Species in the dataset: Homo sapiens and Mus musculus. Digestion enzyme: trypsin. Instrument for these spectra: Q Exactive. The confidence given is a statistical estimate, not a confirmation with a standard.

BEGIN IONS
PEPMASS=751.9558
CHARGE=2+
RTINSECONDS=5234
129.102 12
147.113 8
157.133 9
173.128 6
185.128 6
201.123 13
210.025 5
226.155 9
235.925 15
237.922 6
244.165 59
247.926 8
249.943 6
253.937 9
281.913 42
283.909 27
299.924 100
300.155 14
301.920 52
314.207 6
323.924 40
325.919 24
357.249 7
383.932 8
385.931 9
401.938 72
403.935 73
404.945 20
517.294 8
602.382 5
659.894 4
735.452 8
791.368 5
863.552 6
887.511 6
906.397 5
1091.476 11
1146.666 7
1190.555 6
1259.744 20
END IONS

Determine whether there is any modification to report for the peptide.
No modifications to list.

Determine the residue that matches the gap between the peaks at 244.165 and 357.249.
With a residue mass of 113.084, leucine or isoleucine (L/I) matches the gap of 113.084.

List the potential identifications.
ALDLNLKHQILPK [99%]

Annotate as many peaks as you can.
y2	244.17
b11	1259.74
b3	300.16
y1-18	129.10
y2-18	226.16
a2	157.13
b9(2+)	517.29
y6	735.45
y1	147.11
b10	1146.67
y3	357.25
b8-18	887.51
b2	185.13
y7	863.55
y10(2+)	602.38
y11(2+)	659.89

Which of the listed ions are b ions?
b2, b3, b9, b10 and b11.

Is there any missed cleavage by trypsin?
It contains 1, located after K7.

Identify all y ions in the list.
y1, y2, y3, y6, y7, y10 and y11.

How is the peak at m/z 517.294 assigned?
The ion b9(2+) gives the peak at m/z 517.294; it corresponds to the first 9 residues (ALDLNLKHQ), charge 2+.